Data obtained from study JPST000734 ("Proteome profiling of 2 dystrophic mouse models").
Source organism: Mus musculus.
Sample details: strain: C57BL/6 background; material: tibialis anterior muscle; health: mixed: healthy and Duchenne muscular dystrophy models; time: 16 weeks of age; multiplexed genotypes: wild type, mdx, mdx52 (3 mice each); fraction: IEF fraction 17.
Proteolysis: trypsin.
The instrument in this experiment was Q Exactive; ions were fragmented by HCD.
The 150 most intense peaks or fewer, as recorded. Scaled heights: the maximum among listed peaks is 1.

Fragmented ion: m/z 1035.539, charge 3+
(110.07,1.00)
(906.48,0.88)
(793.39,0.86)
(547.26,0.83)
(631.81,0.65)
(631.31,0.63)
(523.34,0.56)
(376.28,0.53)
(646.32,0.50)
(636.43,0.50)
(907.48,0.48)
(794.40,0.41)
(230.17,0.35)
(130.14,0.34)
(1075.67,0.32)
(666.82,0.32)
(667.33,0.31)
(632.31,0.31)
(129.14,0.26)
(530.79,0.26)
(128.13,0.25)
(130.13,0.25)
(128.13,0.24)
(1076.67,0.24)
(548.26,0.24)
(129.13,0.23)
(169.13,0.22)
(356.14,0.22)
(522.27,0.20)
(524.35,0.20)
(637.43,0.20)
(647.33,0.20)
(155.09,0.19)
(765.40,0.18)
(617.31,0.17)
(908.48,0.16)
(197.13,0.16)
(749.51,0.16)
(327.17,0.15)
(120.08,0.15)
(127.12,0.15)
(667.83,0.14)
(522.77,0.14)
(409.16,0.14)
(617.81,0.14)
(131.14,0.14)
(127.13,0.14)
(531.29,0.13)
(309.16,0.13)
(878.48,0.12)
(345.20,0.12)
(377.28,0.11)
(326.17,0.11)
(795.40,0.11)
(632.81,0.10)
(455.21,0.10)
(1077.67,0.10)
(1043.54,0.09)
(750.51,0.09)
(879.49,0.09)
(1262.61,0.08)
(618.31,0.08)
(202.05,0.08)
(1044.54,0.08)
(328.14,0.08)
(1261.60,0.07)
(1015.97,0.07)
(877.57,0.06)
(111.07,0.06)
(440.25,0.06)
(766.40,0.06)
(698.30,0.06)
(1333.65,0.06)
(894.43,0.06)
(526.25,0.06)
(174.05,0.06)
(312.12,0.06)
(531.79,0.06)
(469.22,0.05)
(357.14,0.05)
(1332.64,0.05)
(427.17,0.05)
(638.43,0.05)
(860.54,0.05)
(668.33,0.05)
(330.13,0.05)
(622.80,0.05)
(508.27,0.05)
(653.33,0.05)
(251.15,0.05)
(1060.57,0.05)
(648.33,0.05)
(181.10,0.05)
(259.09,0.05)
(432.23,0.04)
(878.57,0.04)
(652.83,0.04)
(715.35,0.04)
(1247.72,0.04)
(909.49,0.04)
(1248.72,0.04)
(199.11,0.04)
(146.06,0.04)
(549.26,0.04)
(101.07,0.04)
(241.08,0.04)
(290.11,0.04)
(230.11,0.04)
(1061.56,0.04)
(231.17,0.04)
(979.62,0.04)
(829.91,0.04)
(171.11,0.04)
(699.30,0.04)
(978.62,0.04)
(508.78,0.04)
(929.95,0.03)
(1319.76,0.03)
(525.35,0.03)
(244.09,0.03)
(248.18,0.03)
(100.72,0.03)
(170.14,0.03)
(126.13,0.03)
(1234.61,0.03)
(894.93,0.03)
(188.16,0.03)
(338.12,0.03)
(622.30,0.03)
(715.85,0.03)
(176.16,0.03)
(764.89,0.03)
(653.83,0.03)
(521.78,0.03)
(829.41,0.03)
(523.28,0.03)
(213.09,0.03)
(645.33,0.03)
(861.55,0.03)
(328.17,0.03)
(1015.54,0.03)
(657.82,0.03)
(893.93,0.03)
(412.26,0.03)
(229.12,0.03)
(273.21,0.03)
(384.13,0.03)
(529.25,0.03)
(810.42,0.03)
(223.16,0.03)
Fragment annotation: 101.07 Q immonium | 110.07 H immonium | 111.07 H immonium M+1 | 120.08 F immonium | 126.13 tag reporter | 127.12 tag reporter | 127.13 tag reporter | 128.13 tag reporter | 128.13 tag reporter | 129.13 tag reporter | 129.14 tag reporter | 130.13 tag reporter | 130.14 tag reporter | 131.14 tag reporter | 169.13 internal PV-CO | 170.14 internal PV-CO M+1 | 171.11 internal PT-CO | 181.10 internal PT-H2O | 197.13 internal PV | 199.11 internal PT | 213.09 internal DP | 223.16 internal LH-CO | 229.12 internal VE | 230.11 internal TQ | 230.17 whole tag | 231.17 whole tag M+1 | 241.08 internal EE-H2O | 244.09 internal AGD | 251.15 internal LH | 259.09 internal EE | 290.11 internal W(+31.99)A | 309.16 internal PTQ-H2O | 312.12 internal EEA-H2O | 326.17 internal PVE | 327.17 internal PTQ | 328.14 internal HW(+31.99)-CO | 328.17 internal PTQ M+1 | 330.13 internal EEA | 345.20 b1 | 356.14 internal HW(+31.99) | 357.14 internal HW(+31.99) M+1 | 376.28 y1 | 377.28 y1 M+1 | 427.17 internal HW(+31.99)A | 432.23 b2 | 440.25 internal PTQI | 455.21 internal PVEE | 469.22 internal LHW(+31.99) | 522.27 b7^2 | 522.77 b7^2 M+1 | 523.28 b7^2 M+2 | 523.34 y2 | 524.35 y2 M+1 | 525.35 y2 M+2 | 526.25 internal PVEEA | 529.25 b3-H2O | 547.26 b3 | 548.26 b3 M+1 | 549.26 b3 M+2 | 622.30 b8-H2O^2 | 631.31 b8^2 | 631.81 b8^2 M+1 | 632.31 b8^2 M+2 | 632.81 b8^2 M+3 | 636.43 y3 | 637.43 y3 M+1 | 638.43 y3 M+2 | 646.32 b4 | 647.33 b4 M+1 | 648.33 b4 M+2 | 657.82 b9-H2O^2 | 666.82 b9^2 | 667.33 b9^2 M+1 | 667.83 b9^2 M+2 | 668.33 b9^2 M+3 | 715.35 b10^2 | 715.85 b10^2 M+1 | 749.51 y4 | 750.51 y4 M+1 | 764.89 b11^2 | 765.40 a5 | 766.40 a5 M+1 | 793.39 b5 | 794.40 b5 M+1 | 795.40 b5 M+2 | 829.41 b12^2 | 829.91 b12^2 M+1 | 860.54 y5-NH3 | 861.55 y5-NH3 M+1 | 877.57 y5 | 878.48 a6 | 878.57 y5 M+1 | 879.49 a6 M+1 | 893.93 b13^2 | 906.48 b6 | 907.48 b6 M+1 | 908.48 b6 M+2 | 909.49 b6 M+3 | 978.62 y6 | 979.62 y6 M+1 | 1015.54 a7 | 1043.54 b7 | 1044.54 b7 M+1 | 1075.67 y7 | 1076.67 y7 M+1 | 1077.67 y7 M+2 | 1247.72 y9 | 1248.72 y9 M+1 | 1261.60 b8 | 1262.61 b8 M+1 | 1332.64 b9 | 1333.65 b9 M+1
Top candidate: (+229.16)-DSDVFLHW(+31.99)APVEEAGDPTQILFK(+229.16)
How sure: 90%
PTMs: a TMT 6/10/11-plex tag on the N-terminus, dioxidation on W8 and a TMT 6/10/11-plex tag on K23
Share of listed intensity explained: 88%
Cleavages seen: 21 of 22
Protein: TBC1 domain family member 17 (Tbc1d17, Q8BYH7)
Residues: 41-63
Organism: Mus musculus